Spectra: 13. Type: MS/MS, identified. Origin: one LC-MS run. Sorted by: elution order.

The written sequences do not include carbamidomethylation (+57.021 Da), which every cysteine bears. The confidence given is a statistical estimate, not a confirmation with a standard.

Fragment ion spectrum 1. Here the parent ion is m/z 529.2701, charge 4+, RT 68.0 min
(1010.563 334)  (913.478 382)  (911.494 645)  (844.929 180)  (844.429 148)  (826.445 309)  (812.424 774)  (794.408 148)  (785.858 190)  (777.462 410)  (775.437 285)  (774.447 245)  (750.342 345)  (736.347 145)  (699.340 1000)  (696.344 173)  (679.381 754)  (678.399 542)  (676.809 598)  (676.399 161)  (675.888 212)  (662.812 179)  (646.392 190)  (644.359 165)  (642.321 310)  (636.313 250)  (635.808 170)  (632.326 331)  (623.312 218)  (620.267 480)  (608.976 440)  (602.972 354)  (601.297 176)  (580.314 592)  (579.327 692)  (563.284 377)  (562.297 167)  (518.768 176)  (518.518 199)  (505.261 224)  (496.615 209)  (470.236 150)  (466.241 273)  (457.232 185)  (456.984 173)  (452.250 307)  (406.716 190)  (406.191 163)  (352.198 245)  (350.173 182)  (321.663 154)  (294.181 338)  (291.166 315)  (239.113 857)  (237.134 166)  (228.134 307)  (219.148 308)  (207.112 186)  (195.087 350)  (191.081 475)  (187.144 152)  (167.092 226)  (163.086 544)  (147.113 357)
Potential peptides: {"[Carbamyl]-FVHTSVHGVGHSFVQSAFK": "confident, 99%"}
Ion assignments: y1 at 147.11, y2 at 294.18, y4 at 452.25, y5 at 580.31, y6 at 679.38, y7 at 826.45, y8 at 913.48, y12²⁺ at 632.33, y16²⁺ at 844.43, y16³⁺ at 563.28, y17³⁺ at 608.98, y17⁴⁺ at 456.98, b1 at 191.08, b11²⁺ at 601.30, y5-H2O at 562.30, b6-H2O at 696.34, b12-H2O²⁺ at 635.81, a1 at 163.09, y17⁴⁺ iso1 at 457.23, b12-H2O²⁺ iso1 at 636.31, y16²⁺ iso1 at 844.93

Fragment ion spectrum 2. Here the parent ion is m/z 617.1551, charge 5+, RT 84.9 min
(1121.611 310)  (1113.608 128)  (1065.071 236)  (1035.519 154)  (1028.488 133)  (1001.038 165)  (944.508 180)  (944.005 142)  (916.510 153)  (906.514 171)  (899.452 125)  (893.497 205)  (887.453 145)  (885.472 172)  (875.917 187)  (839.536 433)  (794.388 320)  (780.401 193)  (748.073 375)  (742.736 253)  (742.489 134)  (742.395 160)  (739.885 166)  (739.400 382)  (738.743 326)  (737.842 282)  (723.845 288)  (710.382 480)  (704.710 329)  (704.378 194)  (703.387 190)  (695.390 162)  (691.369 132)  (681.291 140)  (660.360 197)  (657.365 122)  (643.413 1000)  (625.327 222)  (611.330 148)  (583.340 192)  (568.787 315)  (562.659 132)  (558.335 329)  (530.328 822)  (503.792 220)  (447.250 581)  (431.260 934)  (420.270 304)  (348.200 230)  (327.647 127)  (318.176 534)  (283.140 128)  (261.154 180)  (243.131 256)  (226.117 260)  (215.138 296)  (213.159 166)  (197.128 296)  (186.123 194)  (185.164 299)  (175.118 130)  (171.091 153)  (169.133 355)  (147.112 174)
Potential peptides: {"IEASKNELHNLLDKPQLQGIPVLVLGNK picked at isotope +1": "probable, 90%"}
Ion assignments: y1 at 147.11, y2 at 261.15, y3 at 318.18, y4 at 431.26, y5 at 530.33, y6 at 643.41, y7 at 742.49, y8 at 839.54, y8²⁺ at 420.27, b2 at 243.13, b8 at 885.47, b10²⁺ at 568.79, b11²⁺ at 625.33, b18³⁺ at 691.37, b19²⁺ at 1065.07, b19³⁺ at 710.38, b20²⁺ at 1121.61, b20³⁺ at 748.07, a2 at 215.14, internal PV-CO at 169.13, internal VL-CO at 185.16, internal PV at 197.13, internal VL at 213.16, internal PQ at 226.12

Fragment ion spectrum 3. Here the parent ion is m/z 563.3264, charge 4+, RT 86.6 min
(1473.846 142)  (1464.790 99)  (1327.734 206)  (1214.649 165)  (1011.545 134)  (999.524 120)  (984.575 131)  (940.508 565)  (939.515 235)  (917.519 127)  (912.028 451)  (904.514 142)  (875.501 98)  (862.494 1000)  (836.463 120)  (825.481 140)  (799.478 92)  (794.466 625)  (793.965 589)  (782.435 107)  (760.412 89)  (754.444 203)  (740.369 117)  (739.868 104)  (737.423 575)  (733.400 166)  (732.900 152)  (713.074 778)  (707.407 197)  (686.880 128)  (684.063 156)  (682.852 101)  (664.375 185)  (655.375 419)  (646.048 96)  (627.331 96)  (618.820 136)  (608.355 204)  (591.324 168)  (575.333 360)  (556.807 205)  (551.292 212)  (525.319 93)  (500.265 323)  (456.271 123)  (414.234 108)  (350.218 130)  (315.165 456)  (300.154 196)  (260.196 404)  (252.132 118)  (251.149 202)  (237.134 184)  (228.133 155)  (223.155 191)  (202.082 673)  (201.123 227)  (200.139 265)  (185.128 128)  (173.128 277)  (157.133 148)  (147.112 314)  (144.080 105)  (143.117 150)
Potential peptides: {"ISNIVHISNLVRPFTLGQ[Deamidated]LK": "probable, 90%", "ISNIVHISN[Deamidated]LVRPFTLGQLK": "unlikely, 10%"}
The peaks do not settle the modification site.
Ion assignments (top candidate): y1 at 147.11, y2 at 260.20, y8 at 904.51, y13 at 1473.85, y13²⁺ at 737.42, y14²⁺ at 793.97, y15²⁺ at 862.49, y15³⁺ at 575.33, y16²⁺ at 912.03, y16³⁺ at 608.36, y17³⁺ at 646.05, y18³⁺ at 684.06, y19³⁺ at 713.07, b2 at 201.12, b3 at 315.17, b6 at 664.38, a2 at 173.13, internal NI-CO at 200.14, internal SN at 202.08, internal HI-CO at 223.16, internal NI at 228.13, internal VH at 237.13, internal HI at 251.15, internal LGQ[Deamidated] at 300.15, internal IVH at 350.22, internal SNIV at 414.23, y14²⁺ iso1 at 794.47

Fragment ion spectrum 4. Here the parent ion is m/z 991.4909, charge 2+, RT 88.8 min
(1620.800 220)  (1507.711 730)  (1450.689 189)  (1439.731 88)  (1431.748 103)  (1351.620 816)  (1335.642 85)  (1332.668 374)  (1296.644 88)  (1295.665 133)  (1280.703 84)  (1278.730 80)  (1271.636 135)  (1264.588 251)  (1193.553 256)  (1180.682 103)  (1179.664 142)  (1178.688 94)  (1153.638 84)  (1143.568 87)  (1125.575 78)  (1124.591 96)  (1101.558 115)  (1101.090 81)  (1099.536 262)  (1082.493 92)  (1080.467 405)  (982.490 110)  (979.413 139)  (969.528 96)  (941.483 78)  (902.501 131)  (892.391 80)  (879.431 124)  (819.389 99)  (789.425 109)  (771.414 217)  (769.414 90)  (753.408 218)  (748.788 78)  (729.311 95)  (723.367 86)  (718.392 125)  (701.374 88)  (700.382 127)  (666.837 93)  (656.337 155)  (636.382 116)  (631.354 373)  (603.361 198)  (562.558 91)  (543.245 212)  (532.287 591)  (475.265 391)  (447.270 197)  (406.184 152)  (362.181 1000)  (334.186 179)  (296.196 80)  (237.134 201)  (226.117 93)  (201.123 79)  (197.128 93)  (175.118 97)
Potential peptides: {"[Gln->pyro-Glu]-QLHLGVSAITCYLHACR": "confident, 99%"}
Ion assignments: y1 at 175.12, y3 at 406.18, y4 at 543.25, y6 at 819.39, y7 at 979.41, y8 at 1080.47, y9 at 1193.55, y10 at 1264.59, y11 at 1351.62, y12 at 1450.69, y13 at 1507.71, y14 at 1620.80, y15²⁺ at 879.43, b3 at 362.18, b4 at 475.27, b5 at 532.29, b6 at 631.35, b7 at 718.39, b8 at 789.43, b9 at 902.50, b13 at 1439.73, b7-H2O at 700.38, b8-H2O at 771.41, a2 at 197.13, a3 at 334.19, a4 at 447.27, a6 at 603.36, precursor-H2O²⁺ at 982.49

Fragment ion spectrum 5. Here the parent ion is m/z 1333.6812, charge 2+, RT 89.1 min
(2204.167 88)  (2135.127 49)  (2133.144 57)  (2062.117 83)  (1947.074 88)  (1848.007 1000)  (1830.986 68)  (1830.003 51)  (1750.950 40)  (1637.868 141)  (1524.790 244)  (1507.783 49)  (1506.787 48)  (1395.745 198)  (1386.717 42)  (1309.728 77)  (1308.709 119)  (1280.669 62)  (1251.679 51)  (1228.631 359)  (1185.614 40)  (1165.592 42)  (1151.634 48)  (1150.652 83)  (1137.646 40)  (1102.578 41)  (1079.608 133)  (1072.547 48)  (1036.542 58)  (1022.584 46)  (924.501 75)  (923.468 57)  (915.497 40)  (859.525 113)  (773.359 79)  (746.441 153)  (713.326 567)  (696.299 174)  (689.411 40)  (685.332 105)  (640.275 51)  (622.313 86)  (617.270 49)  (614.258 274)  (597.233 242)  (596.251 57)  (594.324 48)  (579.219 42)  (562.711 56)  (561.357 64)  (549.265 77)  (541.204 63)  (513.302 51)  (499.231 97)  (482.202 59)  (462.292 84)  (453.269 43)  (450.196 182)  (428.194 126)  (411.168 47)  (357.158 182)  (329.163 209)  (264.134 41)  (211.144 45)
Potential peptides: {"[Acetyl]-M[Oxidation]CLAADVPLIESGTAGYLGQVTTIK": "probable, 90%"}
Ion assignments: y4 at 462.29, y5 at 561.36, y6 at 689.41, y7 at 746.44, y8 at 859.53, y9 at 1022.58, y10 at 1079.61, y11 at 1150.65, y12 at 1251.68, y13 at 1308.71, y14 at 1395.75, y15 at 1524.79, y16 at 1637.87, y17 at 1750.95, y18 at 1848.01, y18²⁺ at 924.50, y19 at 1947.07, y20 at 2062.12, y21 at 2133.14, y22 at 2204.17, y22²⁺ at 1102.58, y15-H2O at 1506.79, y15-NH3 at 1507.78, y18-H2O at 1830.00, y18-NH3 at 1830.99, y18-H2O²⁺ at 915.50, internal PL at 211.14, internal PLIE at 453.27

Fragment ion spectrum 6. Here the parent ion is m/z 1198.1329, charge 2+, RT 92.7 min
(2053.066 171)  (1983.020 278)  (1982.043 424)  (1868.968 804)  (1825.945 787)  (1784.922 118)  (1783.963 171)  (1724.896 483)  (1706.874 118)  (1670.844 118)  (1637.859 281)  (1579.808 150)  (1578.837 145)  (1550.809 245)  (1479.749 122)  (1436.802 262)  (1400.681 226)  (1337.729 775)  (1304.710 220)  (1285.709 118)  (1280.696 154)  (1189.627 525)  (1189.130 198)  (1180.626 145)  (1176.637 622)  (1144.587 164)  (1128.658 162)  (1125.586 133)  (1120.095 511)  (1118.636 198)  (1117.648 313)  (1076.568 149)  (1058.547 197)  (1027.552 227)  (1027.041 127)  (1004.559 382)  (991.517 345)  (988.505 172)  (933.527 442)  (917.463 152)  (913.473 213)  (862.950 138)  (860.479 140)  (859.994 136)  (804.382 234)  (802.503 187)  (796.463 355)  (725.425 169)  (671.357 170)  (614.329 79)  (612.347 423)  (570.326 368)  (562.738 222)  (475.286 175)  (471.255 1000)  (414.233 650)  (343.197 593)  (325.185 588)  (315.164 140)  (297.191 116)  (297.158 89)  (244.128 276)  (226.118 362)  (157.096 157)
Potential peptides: {"[Carbamyl]-ISVAGVTSSNVGYLAHAIHQVTK": "confident, 99%"}
Ion assignments: y4 at 475.29, y5 at 612.35, y6 at 725.43, y7 at 796.46, y8 at 933.53, y9 at 1004.56, y10 at 1117.65, y11 at 1280.70, y12 at 1337.73, y13 at 1436.80, y15 at 1637.86, y16 at 1724.90, y16²⁺ at 862.95, y17 at 1825.95, y17²⁺ at 913.47, y19 at 1982.04, y19²⁺ at 991.52, y20 at 2053.07, y20²⁺ at 1027.04, y21²⁺ at 1076.57, y22²⁺ at 1120.10, b1 at 157.10, b2 at 244.13, b3 at 343.20, b4 at 414.23, b5 at 471.26, b6 at 570.33, b11 at 1058.55, b17 at 1670.84, b18 at 1783.96, y16-H2O at 1706.87, b2-H2O at 226.12, b3-H2O at 325.19, precursor-H2O²⁺ at 1189.13, precursor-NH3²⁺ at 1189.63, internal SVAG at 315.16, y20²⁺ iso1 at 1027.55

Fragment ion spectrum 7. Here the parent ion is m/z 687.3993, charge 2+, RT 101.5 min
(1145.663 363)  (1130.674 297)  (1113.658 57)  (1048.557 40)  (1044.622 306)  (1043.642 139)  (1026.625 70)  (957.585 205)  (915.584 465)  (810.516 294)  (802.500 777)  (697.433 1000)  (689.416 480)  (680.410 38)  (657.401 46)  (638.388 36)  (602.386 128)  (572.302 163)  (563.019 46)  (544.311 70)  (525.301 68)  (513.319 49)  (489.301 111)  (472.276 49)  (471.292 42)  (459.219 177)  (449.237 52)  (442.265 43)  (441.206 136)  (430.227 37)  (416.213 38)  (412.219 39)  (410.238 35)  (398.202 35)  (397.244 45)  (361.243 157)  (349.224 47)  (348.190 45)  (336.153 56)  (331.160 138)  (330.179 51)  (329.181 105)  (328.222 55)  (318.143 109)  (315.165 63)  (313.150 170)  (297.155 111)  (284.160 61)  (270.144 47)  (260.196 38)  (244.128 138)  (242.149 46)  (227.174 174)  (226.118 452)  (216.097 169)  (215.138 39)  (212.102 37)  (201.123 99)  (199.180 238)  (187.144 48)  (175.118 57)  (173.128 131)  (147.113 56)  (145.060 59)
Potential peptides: {"[Carbamyl]-TVSQIISLQTLK": "confident, 99%"}
Ion assignments: y1 at 147.11, y2 at 260.20, y3 at 361.24, y4 at 489.30, y5 at 602.39, y6 at 689.42, y7 at 802.50, y8 at 915.58, y9 at 1043.64, y10 at 1130.67, b1 at 145.06, b2 at 244.13, b3 at 331.16, b4 at 459.22, b5 at 572.30, y4-H2O at 471.29, y4-NH3 at 472.28, y9-NH3 at 1026.63, y9-H2O²⁺ at 513.32, b2-H2O at 226.12, b3-H2O at 313.15, b4-H2O at 441.21, internal IS-CO at 173.13, internal TL-CO at 187.14, internal II-CO at 199.18, internal IS at 201.12, internal TL at 215.14, internal SQ at 216.10, internal II at 227.17, internal QI at 242.15, internal VSQ-H2O at 297.16, internal VSQ at 315.17, internal SQI at 329.18, internal SLQT at 430.23, internal SQII at 442.27

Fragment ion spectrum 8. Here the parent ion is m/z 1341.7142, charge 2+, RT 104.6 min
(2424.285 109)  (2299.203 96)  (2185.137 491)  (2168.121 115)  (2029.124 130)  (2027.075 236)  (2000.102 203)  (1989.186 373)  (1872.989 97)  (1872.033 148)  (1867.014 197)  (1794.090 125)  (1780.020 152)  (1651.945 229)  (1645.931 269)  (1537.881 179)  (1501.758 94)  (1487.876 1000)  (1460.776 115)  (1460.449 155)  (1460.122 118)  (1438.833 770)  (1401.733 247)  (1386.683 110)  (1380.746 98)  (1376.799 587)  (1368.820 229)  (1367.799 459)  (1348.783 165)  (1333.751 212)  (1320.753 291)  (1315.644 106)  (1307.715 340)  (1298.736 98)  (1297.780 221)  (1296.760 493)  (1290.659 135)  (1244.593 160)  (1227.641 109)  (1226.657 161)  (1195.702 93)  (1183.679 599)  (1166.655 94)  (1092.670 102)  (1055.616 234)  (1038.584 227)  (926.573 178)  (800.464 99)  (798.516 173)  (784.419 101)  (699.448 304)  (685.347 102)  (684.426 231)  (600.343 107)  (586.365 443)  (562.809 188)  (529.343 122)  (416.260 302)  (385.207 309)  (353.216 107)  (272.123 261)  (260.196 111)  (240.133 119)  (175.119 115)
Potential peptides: {"AAQ[Deamidated]LIGTCSQNVAAIQEQVLGLGALR": "confident, 99%"}
Ion assignments: y1 at 175.12, y4 at 416.26, y5 at 529.34, y6 at 586.37, y7 at 699.45, y8 at 798.52, y9 at 926.57, y10 at 1055.62, y11 at 1183.68, y12 at 1296.76, y13 at 1367.80, y14 at 1438.83, y16 at 1651.95, y17 at 1780.02, y18 at 1867.01, y19 at 2027.08, y21 at 2185.14, b3 at 272.12, b4 at 385.21, b12 at 1244.59, y10-NH3 at 1038.58, y11-NH3 at 1166.66, y21-NH3 at 2168.12

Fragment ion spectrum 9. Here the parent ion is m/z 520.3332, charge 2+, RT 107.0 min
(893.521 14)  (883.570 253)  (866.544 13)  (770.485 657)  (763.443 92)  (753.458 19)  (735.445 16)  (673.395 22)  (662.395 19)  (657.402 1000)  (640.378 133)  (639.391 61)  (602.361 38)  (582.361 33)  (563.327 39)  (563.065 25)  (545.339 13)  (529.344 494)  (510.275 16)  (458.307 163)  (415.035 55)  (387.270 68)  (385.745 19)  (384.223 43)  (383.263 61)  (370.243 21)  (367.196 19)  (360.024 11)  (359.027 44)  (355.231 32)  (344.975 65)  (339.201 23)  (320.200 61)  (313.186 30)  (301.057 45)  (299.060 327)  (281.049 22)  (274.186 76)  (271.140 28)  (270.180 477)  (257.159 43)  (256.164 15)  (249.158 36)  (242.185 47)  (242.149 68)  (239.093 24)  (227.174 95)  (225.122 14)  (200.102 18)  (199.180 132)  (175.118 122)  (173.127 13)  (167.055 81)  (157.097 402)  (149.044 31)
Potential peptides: {"[Carbamyl]-LLIQAAIVR": "confident, 99%"}
Ion assignments: y1 at 175.12, y2 at 274.19, y3 at 387.27, y4 at 458.31, y5 at 529.34, y6 at 657.40, y7 at 770.49, y7²⁺ at 385.75, y8 at 883.57, b1 at 157.10, b2 at 270.18, b3 at 383.26, b5 at 582.36, y2-NH3 at 257.16, y3-NH3 at 370.24, y6-NH3 at 640.38, y7-NH3 at 753.46, y8-NH3 at 866.54, a2 at 242.19, internal LI-CO at 199.18, internal QA at 200.10, internal LI at 227.17, internal IQ at 242.15, internal AAI at 256.16, internal QAA at 271.14, internal IQA at 313.19, internal LIQ at 355.23, internal IQAA at 384.22

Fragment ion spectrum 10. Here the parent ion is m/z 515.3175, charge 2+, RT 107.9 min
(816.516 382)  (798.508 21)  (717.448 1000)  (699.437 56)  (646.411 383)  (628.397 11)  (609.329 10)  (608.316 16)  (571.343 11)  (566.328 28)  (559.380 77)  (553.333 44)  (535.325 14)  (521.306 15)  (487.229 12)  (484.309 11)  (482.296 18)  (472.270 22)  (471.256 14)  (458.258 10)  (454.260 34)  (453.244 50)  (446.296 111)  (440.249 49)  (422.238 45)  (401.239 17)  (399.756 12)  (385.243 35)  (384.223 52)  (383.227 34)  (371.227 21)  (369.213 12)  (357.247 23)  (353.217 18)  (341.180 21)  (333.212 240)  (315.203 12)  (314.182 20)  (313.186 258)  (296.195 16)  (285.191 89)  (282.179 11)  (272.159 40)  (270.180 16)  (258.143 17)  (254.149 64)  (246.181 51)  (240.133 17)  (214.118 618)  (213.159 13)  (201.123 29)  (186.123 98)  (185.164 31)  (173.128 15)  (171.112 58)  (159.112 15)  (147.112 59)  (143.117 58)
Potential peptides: {"[Carbamyl]-GLVASLISVK": "confident, 99%"}
Ion assignments: y1 at 147.11, y2 at 246.18, y3 at 333.21, y4 at 446.30, y5 at 559.38, y6 at 646.41, y7 at 717.45, y8 at 816.52, b2 at 214.12, b3 at 313.19, b4 at 384.22, b5 at 471.26, y3-H2O at 315.20, y6-H2O at 628.40, y7-H2O at 699.44, y8-H2O at 798.51, y8-H2O²⁺ at 399.76, b5-H2O at 453.24, b6-H2O at 566.33, a2 at 186.12, a3 at 285.19, internal VA-CO at 143.12, internal VA at 171.11, internal SL-CO at 173.13, internal LV-CO at 185.16, internal SL at 201.12, internal LV at 213.16, internal VAS-H2O at 240.13, internal ASL-H2O at 254.15, internal VAS at 258.14, internal ASL at 272.16, internal LVAS at 371.23, internal ASLI at 385.24, internal SLIS at 401.24

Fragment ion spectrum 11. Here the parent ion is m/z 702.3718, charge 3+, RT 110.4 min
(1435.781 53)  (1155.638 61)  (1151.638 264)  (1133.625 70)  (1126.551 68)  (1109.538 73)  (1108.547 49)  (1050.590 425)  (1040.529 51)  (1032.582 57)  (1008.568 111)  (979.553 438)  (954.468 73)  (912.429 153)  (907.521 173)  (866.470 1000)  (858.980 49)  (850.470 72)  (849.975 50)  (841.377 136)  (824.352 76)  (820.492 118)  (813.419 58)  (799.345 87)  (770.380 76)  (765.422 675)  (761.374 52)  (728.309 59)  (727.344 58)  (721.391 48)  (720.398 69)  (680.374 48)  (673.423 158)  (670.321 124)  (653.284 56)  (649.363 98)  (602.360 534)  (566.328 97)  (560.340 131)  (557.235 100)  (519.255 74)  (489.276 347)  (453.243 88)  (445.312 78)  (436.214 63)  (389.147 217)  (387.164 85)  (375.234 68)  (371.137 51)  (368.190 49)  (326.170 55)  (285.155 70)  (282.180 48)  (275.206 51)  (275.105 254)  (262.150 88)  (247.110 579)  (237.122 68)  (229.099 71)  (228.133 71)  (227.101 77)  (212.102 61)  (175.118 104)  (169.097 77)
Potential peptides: {"CLN[Deamidated]PALGNLTALTYLNLSR": "confident, 99%"}
Ion assignments: y1 at 175.12, y2 at 262.15, y3 at 375.23, y4 at 489.28, y5 at 602.36, y6 at 765.42, y7 at 866.47, y8 at 979.55, y9 at 1050.59, y10 at 1151.64, y13 at 1435.78, y16²⁺ at 858.98, b3 at 389.15, b5 at 557.24, b6 at 670.32, b7 at 727.34, b8 at 841.38, b9 at 954.47, b11 at 1126.55, y9-H2O at 1032.58, y10-H2O at 1133.63, y16-H2O²⁺ at 849.98, y16-NH3²⁺ at 850.47, b3-H2O at 371.14, b8-NH3 at 824.35, b11-H2O at 1108.55, internal PA at 169.10, internal NL at 228.13, internal PAL at 282.18, internal LGN at 285.16, internal LN[Deamidated]P at 326.17, internal PALGN at 453.24, internal PALGNL at 566.33

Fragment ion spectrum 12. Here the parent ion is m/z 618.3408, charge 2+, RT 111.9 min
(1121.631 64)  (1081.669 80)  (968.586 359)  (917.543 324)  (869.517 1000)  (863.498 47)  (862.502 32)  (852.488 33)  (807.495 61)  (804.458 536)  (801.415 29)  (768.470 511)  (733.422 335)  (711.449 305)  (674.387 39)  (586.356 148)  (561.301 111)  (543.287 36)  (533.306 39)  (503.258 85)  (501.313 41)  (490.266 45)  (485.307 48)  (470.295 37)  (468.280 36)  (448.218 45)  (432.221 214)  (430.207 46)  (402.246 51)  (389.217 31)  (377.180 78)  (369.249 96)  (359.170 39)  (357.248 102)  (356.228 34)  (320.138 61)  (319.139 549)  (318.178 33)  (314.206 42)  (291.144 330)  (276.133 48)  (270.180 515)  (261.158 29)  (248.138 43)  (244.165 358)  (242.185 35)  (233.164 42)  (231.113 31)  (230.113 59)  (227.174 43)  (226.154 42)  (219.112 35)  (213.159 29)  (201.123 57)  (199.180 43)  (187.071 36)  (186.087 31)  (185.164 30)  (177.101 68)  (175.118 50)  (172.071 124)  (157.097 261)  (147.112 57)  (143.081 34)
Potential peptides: {"[Carbamyl]-AGFLAFTQLPK": "confident, 99%"}
Ion assignments: y1 at 147.11, y2 at 244.17, y3 at 357.25, y4 at 485.31, y5 at 586.36, y6 at 733.42, y7 at 804.46, y8 at 917.54, y10 at 1121.63, b2 at 172.07, b3 at 319.14, b4 at 432.22, b5 at 503.26, y2-H2O at 226.15, y4-NH3 at 468.28, a3 at 291.14, internal AF at 219.11, internal TQ at 230.11, internal FL-CO at 233.16, internal FL at 261.16, internal GFL at 318.18, internal FTQ-H2O at 359.17, internal FTQ at 377.18, internal GFLA at 389.22, internal AFTQ at 448.22, internal FTQL at 490.27

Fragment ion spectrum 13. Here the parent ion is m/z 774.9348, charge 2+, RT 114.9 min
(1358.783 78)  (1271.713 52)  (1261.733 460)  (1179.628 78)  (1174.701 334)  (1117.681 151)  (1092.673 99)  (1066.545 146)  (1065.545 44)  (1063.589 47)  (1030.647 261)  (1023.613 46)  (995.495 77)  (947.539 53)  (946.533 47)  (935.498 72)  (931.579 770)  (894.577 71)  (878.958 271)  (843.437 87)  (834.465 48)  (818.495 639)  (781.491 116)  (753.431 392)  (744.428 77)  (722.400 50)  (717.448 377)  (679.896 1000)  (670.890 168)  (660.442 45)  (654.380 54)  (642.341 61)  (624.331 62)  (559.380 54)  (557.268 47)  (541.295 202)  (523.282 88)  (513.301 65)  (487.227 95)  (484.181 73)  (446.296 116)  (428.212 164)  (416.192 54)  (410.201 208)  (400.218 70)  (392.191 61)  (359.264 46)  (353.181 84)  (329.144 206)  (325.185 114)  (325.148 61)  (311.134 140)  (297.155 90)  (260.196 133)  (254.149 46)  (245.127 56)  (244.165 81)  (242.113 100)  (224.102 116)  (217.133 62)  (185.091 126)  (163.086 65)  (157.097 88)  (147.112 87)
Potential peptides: {"[Carbamyl]-FPSGSVLTGTLSVLK": "confident, 99%"}
Ion assignments: y1 at 147.11, y2 at 260.20, y3 at 359.26, y4 at 446.30, y5 at 559.38, y7 at 717.45, y8 at 818.50, y9 at 931.58, y10 at 1030.65, y11 at 1117.68, y12 at 1174.70, y13 at 1261.73, y14 at 1358.78, y14²⁺ at 679.90, y14-H2O²⁺ at 670.89, a1 at 163.09, internal PS-CO at 157.10, internal PS at 185.09, internal PSG-H2O at 224.10, internal PSG at 242.11, internal PSGS at 329.14, internal PSGSV at 428.21, internal PSGSVL at 541.30

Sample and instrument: Species sampled: Homo sapiens. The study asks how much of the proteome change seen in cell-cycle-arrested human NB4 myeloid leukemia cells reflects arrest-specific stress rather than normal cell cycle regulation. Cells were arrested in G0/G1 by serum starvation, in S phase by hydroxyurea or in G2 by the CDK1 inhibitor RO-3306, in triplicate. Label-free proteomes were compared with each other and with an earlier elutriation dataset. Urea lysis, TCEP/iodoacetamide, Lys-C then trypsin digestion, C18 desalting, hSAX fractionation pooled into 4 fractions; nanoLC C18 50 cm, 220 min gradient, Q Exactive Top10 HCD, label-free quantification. Experimental condition: strain: NB4; material: cells; medium: RPMI-1640; method: label-free nanoLC-MS/MS, Q Exactive, Top10 HCD. Protein cleavage by trypsin. Fragment ions were generated by HCD.